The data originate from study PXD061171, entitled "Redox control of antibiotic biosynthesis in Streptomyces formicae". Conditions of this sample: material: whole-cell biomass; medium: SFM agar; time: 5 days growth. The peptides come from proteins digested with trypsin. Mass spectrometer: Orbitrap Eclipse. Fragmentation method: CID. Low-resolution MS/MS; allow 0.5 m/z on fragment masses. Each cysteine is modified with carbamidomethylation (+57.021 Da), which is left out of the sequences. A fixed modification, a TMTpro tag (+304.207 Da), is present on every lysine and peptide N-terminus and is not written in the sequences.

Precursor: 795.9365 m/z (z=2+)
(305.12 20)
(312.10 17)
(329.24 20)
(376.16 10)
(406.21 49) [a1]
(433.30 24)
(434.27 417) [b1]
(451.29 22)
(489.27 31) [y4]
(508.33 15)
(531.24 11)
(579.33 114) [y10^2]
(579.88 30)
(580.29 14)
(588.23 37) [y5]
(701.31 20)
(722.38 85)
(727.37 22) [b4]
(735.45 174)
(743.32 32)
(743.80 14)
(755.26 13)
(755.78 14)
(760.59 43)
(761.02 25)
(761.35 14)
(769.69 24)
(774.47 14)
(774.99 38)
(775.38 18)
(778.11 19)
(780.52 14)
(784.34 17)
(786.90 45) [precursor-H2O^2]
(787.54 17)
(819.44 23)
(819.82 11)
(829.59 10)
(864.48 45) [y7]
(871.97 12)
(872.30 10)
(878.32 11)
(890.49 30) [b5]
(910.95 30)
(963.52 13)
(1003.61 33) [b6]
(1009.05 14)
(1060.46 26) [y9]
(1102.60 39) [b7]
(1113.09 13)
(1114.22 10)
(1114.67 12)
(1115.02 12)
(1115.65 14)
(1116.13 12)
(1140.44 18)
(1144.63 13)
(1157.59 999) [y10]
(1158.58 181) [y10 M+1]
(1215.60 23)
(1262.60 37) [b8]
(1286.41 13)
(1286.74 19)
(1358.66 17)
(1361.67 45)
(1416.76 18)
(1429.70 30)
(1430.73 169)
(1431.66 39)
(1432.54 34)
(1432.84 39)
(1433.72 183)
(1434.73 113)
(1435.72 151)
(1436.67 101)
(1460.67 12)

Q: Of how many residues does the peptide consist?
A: Its length is 11 residues.

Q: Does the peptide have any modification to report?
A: None.

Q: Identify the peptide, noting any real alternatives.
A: EPPVYIVCPGR (0.99)

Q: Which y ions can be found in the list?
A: y4, y5, y7, y9 and y10.

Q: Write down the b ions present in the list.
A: b1, b4, b5, b6, b7 and b8.